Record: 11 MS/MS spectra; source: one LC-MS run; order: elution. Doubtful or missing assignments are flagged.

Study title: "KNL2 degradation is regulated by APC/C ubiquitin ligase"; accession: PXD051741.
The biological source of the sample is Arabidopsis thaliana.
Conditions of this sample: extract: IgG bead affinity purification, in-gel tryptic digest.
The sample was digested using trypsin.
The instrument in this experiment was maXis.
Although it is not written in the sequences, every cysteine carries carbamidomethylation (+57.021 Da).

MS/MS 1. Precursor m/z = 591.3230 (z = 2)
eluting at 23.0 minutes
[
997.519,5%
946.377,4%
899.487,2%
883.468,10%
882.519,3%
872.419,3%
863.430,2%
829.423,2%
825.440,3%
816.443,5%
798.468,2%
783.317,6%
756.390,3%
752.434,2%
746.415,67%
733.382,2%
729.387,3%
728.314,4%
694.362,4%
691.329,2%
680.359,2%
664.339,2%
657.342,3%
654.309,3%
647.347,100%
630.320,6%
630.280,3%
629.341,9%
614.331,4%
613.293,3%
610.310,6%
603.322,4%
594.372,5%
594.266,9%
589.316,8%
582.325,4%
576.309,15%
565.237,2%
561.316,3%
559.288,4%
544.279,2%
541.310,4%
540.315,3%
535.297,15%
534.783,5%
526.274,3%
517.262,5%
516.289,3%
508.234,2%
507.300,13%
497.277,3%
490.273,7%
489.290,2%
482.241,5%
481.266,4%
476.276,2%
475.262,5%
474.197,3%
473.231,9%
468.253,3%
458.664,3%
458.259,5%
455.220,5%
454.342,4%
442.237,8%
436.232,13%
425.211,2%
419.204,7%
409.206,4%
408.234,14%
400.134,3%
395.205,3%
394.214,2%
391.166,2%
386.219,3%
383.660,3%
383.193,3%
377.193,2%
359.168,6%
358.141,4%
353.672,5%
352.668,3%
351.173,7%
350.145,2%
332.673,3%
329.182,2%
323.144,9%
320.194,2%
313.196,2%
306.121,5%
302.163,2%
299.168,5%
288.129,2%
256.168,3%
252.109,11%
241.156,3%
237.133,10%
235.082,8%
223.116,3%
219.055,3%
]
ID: LANHVATSNVR (99%)
Peak assignments: [(647.347, "y6"), (746.415, "y7"), (576.309, "y5"), (535.297, "b5"), (408.234, "a4"), (436.232, "b4"), (507.300, "a5"), (252.109, "internal NH"), (883.468, "y8"), (237.133, "internal HV"), (323.144, "internal ANH"), (629.341, "y6-H2O"), (442.237, "y8(2+)"), (589.316, "b6-NH3"), (419.204, "b4-NH3"), (630.320, "y6-NH3"), (534.783, "y10(2+)"), (475.262, "y4"), (299.168, "b3"), (997.519, "y9"), (559.288, "y5-NH3"), (582.325, "precursor-H2O(2+)"), (729.387, "y7-NH3"), (526.274, "y10-NH3(2+)")]

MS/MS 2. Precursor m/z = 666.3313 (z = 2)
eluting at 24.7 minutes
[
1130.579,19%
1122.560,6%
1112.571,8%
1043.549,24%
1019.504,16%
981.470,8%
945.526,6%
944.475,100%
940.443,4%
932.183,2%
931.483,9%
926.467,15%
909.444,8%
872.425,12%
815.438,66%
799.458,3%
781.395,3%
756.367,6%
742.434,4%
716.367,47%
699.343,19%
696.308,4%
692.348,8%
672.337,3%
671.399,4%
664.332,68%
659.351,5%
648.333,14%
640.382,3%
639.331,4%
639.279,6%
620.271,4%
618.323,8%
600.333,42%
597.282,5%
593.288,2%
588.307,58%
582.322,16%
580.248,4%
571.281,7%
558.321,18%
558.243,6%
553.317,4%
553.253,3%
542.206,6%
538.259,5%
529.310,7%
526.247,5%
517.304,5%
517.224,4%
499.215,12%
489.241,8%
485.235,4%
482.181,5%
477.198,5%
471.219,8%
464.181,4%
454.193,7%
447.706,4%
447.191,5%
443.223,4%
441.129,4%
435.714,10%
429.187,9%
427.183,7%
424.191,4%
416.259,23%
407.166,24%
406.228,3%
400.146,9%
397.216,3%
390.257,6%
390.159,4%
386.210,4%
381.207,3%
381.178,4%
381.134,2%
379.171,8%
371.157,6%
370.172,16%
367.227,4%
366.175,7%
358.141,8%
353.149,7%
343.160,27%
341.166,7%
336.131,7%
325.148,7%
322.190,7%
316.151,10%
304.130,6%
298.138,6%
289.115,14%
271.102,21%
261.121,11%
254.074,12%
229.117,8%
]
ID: SNSVEVQGDQIR (99%)
Peak assignments: [(944.475, "y8"), (815.438, "y7"), (588.307, "y5"), (716.367, "y6"), (1043.549, "y9"), (416.259, "y3"), (271.102, "b3-H2O"), (1130.579, "y10"), (699.343, "y6-NH3"), (370.172, "b4-H2O"), (926.467, "y8-H2O"), (289.115, "b3"), (499.215, "b5-H2O"), (261.121, "a3"), (316.151, "internal SVE"), (1112.571, "y10-H2O"), (229.117, "internal VE"), (571.281, "y5-NH3"), (371.157, "b4-NH3"), (298.138, "internal SVE-H2O"), (517.224, "b5")]

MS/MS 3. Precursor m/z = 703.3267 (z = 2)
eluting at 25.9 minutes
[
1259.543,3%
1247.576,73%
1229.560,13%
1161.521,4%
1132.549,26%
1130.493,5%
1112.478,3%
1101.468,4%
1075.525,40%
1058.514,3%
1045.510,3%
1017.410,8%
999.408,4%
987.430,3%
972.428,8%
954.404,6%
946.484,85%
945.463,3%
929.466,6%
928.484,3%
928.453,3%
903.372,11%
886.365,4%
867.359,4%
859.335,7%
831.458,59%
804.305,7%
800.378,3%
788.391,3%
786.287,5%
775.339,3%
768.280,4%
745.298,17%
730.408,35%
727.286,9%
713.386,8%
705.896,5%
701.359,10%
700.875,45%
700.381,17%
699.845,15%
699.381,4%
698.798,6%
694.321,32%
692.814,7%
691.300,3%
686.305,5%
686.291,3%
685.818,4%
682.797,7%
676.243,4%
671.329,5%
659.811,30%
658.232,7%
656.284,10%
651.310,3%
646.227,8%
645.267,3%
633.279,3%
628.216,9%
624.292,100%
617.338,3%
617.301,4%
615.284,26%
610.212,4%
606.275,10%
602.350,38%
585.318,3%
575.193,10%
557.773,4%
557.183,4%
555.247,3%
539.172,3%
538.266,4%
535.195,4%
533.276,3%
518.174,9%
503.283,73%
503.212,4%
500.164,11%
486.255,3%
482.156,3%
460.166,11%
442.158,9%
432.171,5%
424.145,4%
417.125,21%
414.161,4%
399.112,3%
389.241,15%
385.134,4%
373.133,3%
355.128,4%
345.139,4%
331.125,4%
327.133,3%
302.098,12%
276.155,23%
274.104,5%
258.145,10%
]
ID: SAN[Deamidated]GEDTQVNIEK (99%)
Peak assignments: [(624.292, "y11(2+)"), (946.484, "y8"), (503.283, "y4"), (1247.576, "y11"), (831.458, "y7"), (1075.525, "y9"), (602.350, "y5"), (730.408, "y6"), (694.321, "precursor-H2O(2+)"), (659.811, "y12(2+)"), (1132.549, "y10"), (615.284, "y11-H2O(2+)"), (276.155, "y2"), (417.125, "internal N[Deamidated]GED"), (389.241, "y3"), (1229.560, "y11-H2O"), (302.098, "internal N[Deamidated]GE"), (903.372, "b9"), (460.166, "b5"), (258.145, "y2-H2O"), (575.193, "b6"), (442.158, "b5-H2O"), (1017.410, "b10"), (713.386, "y6-NH3"), (804.305, "b8"), (658.232, "b7-H2O"), (929.466, "y8-NH3"), (1130.493, "b11"), (786.287, "b8-H2O"), (274.104, "b3"), (432.171, "a5"), (999.408, "b10-H2O"), (557.183, "b6-H2O"), (557.773, "y10-H2O(2+)"), (676.243, "b7"), (331.125, "b4"), (345.139, "internal DTQ"), (538.266, "y9(2+)"), (486.255, "y4-NH3"), (1259.543, "b12"), (1112.478, "b11-H2O"), (585.318, "y5-NH3"), (928.484, "y8-H2O"), (373.133, "internal AN[Deamidated]GE")]

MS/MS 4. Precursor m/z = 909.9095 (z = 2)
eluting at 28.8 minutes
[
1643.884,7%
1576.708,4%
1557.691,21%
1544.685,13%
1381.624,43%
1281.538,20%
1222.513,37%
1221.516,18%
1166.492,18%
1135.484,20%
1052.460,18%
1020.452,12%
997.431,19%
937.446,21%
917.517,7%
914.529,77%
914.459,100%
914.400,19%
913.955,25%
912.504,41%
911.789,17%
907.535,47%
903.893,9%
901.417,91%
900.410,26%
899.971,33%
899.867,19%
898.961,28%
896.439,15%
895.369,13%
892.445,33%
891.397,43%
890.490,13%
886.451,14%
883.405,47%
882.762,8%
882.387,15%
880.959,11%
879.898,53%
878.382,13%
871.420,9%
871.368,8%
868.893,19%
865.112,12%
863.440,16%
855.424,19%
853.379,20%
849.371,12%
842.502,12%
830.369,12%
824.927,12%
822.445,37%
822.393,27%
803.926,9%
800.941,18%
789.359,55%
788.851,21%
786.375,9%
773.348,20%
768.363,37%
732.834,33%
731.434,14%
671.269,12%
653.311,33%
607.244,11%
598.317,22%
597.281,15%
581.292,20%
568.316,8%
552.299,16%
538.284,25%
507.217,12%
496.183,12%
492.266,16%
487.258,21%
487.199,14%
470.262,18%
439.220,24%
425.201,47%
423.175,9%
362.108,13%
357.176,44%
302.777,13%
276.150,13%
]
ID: IENLQSHDN[Deamidated]NDIYDK (50%) / IENLQSHDNN[Deamidated]DIYDK (50%)
Too few site-determining ions to place the modification firmly.
Peak assignments, taking the likeliest candidate: [(425.201, "y3"), (357.176, "b3"), (653.311, "y5"), (538.284, "y4"), (598.317, "b5"), (937.446, "b8"), (788.851, "y13(2+)"), (1557.691, "b13"), (853.379, "y14(2+)"), (1281.538, "b11"), (581.292, "b5-NH3"), (997.431, "y8"), (1221.516, "y10"), (470.262, "b4"), (1166.492, "b10"), (1052.460, "b9"), (882.387, "y7"), (1576.708, "y13")]

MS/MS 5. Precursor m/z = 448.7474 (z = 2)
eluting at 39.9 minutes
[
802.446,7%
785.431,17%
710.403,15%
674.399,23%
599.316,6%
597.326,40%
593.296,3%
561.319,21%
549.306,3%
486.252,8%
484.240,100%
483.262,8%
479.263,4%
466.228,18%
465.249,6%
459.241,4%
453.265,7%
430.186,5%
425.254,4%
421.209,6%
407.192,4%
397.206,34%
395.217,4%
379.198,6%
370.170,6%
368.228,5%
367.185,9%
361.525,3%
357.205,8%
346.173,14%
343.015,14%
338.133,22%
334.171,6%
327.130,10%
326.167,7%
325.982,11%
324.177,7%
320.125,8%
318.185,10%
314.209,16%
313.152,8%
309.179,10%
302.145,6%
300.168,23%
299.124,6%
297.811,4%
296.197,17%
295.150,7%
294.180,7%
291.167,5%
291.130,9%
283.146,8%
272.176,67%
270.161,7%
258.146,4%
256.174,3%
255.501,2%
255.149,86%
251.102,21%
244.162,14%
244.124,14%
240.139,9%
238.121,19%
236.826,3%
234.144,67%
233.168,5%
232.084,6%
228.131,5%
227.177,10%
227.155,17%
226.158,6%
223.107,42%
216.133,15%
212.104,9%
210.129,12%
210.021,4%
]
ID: WLISYSK (98%)
Peak assignments: [(484.240, "y4"), (272.176, "a2"), (234.144, "y2"), (597.326, "y5"), (397.206, "y3"), (300.168, "b2"), (338.133, "internal SYS"), (466.228, "y4-H2O"), (216.133, "y2-H2O"), (710.403, "y6"), (320.125, "internal SYS-H2O"), (379.198, "y3-H2O")]

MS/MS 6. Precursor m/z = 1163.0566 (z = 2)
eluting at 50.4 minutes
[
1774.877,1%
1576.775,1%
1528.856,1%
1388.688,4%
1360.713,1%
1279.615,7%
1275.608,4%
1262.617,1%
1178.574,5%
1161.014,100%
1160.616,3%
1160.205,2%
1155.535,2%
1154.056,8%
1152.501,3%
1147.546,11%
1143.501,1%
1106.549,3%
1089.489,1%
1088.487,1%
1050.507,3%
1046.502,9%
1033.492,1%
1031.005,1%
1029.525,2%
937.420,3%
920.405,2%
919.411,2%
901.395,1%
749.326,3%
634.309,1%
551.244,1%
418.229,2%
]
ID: TYNTAADSLLQTPTVDSEN[Deamidated]GVK (85%) / anything else (15%)
Peak assignments: [(1147.546, "y11"), (1046.502, "y10"), (1154.056, "precursor-H2O(2+)"), (1279.615, "b12"), (1178.574, "b11"), (1275.608, "y12"), (1388.688, "y13"), (749.326, "y7"), (1050.507, "b10"), (937.420, "b9"), (920.405, "b9-NH3"), (418.229, "y4"), (919.411, "b9-H2O"), (1576.775, "b15"), (1774.877, "y17"), (551.244, "b5"), (1033.492, "b10-NH3"), (634.309, "y6"), (1031.005, "y20(2+)")]

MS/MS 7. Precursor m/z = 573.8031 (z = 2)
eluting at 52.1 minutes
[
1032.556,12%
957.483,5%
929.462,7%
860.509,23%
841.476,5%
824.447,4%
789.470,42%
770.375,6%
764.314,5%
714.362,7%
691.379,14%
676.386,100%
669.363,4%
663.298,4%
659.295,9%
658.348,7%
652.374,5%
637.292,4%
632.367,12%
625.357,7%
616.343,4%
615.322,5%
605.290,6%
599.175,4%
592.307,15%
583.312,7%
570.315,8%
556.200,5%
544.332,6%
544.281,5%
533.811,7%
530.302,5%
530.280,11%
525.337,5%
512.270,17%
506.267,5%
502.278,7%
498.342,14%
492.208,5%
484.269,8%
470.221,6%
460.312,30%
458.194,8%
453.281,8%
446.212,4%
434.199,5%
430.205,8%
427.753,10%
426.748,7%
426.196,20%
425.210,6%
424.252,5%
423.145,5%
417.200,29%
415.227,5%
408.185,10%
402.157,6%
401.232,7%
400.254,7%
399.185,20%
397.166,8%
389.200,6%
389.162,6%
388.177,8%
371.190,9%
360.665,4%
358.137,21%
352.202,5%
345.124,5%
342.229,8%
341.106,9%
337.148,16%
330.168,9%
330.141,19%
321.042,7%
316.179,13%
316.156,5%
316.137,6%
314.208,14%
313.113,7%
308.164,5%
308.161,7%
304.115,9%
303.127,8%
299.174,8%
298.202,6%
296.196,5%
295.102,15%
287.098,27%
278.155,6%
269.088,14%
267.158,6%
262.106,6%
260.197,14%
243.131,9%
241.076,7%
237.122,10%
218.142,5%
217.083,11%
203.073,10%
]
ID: NGN[Deamidated]ALTDSLLK (50%) / N[Deamidated]GNALTDSLLK (45%)
Too few site-determining ions to place the modification firmly.
Peak assignments, taking the likeliest candidate: [(676.386, "y6"), (789.470, "y7"), (460.312, "y4"), (417.200, "internal LTDS"), (287.098, "b3"), (860.509, "y8"), (358.137, "b4"), (330.141, "a4"), (314.208, "internal SLL"), (269.088, "b3-H2O"), (260.197, "y2"), (1032.556, "y10"), (330.168, "internal LTD"), (304.115, "internal TDS"), (341.106, "b4-NH3"), (296.196, "internal SLL-H2O")]

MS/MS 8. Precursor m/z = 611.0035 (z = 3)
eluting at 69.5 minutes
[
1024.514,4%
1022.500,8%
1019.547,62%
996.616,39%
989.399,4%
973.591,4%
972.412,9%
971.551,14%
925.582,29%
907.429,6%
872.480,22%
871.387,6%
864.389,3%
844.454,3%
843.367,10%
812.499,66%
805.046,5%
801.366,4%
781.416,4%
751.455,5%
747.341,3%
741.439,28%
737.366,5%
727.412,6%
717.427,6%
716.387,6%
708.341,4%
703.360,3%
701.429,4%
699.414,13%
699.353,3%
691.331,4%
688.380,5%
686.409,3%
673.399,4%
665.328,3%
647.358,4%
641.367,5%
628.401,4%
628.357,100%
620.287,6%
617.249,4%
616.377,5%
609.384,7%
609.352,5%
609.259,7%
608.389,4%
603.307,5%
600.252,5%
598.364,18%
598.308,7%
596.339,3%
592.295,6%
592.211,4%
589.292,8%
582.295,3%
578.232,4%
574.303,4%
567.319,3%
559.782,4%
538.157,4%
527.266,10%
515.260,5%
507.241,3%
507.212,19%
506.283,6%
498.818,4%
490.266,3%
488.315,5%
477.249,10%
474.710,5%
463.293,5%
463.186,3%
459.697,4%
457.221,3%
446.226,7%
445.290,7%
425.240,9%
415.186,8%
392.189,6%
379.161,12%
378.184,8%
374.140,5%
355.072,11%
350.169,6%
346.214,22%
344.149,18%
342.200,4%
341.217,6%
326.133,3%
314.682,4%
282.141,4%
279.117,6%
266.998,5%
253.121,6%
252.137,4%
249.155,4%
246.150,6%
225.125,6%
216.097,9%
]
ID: SQYLDDIAILT[Dehydrated]GATVIR (75%) / SQYLDDIAILTGAT[Dehydrated]VIR (10%) / anything else (15%)
Too few site-determining ions to place the modification firmly.
Peak assignments, taking the likeliest candidate: [(812.499, "y8"), (996.616, "y10"), (925.582, "y9"), (872.480, "y16(2+)"), (507.212, "internal YLDD"), (598.364, "y6-H2O"), (699.414, "y7"), (379.161, "b3"), (216.097, "b2"), (463.293, "y9(2+)"), (488.315, "y4"), (616.377, "y6"), (498.818, "y10(2+)")]

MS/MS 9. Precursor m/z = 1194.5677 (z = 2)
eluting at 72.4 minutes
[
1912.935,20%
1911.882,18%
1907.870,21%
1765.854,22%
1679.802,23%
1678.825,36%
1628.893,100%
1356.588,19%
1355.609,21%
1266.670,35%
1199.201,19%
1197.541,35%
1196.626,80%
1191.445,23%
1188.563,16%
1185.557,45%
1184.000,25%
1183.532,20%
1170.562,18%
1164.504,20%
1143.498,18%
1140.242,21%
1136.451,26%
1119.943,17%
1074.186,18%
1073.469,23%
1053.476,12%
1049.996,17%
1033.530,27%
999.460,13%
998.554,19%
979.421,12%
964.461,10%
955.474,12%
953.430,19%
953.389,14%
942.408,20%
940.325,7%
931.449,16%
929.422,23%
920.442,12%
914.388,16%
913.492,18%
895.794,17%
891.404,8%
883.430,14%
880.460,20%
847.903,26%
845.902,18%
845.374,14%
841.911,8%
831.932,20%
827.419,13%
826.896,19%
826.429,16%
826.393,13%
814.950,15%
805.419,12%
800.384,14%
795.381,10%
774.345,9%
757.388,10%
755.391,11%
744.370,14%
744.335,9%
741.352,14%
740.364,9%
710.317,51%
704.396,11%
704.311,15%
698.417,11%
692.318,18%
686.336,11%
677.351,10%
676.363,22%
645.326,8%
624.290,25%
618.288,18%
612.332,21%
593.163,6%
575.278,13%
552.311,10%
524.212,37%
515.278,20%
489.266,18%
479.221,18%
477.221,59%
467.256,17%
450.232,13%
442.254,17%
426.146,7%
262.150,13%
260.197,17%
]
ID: FNDFVSPLLTNSDFDAKPMVM (90%)
Peak assignments: [(477.221, "y4"), (710.317, "b6"), (1185.557, "precursor-H2O(2+)"), (524.212, "b4"), (1678.825, "y15"), (1033.530, "b9"), (676.363, "y6"), (1765.854, "y16"), (1355.609, "y12"), (1911.882, "b17"), (883.430, "y16(2+)"), (1053.476, "y9"), (920.442, "b8"), (774.345, "y7-NH3")]

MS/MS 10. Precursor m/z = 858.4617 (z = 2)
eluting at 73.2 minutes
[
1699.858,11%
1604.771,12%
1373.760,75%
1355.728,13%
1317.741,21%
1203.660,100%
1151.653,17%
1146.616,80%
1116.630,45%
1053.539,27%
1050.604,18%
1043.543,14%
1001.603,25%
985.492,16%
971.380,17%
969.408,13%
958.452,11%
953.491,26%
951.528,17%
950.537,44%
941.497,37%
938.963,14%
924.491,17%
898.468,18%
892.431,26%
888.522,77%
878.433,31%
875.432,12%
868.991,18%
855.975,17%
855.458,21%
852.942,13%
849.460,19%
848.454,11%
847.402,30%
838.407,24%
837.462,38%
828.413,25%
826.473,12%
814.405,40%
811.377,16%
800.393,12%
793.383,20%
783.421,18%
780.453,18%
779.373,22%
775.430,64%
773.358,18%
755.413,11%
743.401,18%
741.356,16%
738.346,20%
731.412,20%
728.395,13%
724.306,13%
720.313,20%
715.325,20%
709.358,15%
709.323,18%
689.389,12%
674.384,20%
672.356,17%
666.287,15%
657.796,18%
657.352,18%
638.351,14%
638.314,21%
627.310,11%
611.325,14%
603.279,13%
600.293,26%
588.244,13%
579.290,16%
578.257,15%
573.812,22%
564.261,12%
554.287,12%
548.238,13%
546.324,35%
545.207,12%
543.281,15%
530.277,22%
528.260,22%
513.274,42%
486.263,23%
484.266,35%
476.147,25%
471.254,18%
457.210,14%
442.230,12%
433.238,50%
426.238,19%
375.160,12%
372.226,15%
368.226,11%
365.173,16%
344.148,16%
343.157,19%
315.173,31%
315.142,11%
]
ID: N[Deamidated]GGLGLSDIITQIQASK (95%)
Peak assignments: [(1203.660, "y11"), (888.522, "y8"), (1373.760, "y13"), (775.430, "y7"), (433.238, "y4"), (1116.630, "y10"), (513.274, "b6"), (941.497, "b10"), (546.324, "y5"), (600.293, "b7"), (1001.603, "y9"), (828.413, "b9"), (715.325, "b8"), (674.384, "y6"), (849.460, "precursor-H2O(2+)"), (343.157, "b4"), (657.352, "y6-NH3"), (471.254, "internal TQIQ"), (811.377, "b9-NH3")]

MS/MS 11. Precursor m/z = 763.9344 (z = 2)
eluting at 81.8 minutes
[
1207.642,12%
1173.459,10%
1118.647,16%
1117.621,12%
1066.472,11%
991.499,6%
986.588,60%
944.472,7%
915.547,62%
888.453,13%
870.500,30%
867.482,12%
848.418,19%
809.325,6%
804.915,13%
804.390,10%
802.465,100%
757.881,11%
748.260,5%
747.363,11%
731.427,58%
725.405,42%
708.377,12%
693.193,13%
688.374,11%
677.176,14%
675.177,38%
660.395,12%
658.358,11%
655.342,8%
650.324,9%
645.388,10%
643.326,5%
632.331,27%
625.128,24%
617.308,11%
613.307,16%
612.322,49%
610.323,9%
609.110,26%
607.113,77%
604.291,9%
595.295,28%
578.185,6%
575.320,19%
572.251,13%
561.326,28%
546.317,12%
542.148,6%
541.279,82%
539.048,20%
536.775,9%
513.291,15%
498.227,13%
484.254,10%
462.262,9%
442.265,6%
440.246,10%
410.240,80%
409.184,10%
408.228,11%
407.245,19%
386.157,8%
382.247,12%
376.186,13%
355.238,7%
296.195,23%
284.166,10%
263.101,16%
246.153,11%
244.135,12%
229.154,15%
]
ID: [Delta:H(2)C(2)]-VGINMAIAAVVSDLK (90%)
Peak assignments: [(802.465, "y8"), (541.279, "b5"), (410.240, "b4"), (915.547, "y9"), (986.588, "y10"), (731.427, "y7"), (612.322, "b6"), (725.405, "b7"), (595.295, "b6-NH3"), (561.326, "y5"), (296.195, "b3"), (1117.621, "y11"), (382.247, "a4"), (708.377, "b7-NH3"), (867.482, "b9"), (660.395, "y6"), (462.262, "y4")]